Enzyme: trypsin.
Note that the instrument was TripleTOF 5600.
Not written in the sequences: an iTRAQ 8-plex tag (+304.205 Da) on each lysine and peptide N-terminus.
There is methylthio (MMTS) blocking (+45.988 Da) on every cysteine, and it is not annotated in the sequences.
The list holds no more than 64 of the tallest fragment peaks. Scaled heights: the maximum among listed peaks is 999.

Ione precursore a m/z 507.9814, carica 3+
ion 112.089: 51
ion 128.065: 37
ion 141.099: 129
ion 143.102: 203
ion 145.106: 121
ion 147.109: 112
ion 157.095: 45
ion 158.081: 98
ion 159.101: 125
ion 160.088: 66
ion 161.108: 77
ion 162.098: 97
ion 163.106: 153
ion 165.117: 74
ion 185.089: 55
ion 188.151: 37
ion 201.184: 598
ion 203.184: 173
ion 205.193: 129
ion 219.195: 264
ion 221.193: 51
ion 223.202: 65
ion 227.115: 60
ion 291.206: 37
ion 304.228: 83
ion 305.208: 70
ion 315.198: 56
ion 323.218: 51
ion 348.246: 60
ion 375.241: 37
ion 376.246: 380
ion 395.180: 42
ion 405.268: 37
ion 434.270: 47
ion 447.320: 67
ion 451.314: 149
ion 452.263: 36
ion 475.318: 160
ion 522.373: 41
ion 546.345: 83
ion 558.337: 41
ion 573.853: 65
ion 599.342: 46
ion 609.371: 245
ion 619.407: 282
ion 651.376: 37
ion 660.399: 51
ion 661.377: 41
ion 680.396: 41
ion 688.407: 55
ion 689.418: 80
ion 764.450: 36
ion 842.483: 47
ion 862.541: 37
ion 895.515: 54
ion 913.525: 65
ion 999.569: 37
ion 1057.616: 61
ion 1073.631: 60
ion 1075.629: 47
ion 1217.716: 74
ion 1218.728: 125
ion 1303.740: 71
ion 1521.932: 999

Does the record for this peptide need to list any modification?
The answer is no.

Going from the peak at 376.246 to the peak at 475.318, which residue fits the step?
Spacing 99.072 -> valine (V), residue mass 99.068.

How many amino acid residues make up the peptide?
The peptide is 9 residues long.

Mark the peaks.
376.25	b(1)
447.32	a(2)
451.31	y(1)
452.26	b(6)^2
475.32	b(2)
546.35	b(3)
573.85	y(8)^2
619.41	y(3)
660.40	b(4)
862.54	y(5)
1521.93	prec

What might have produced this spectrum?
1. AVANSRPAK (prob. 0.99)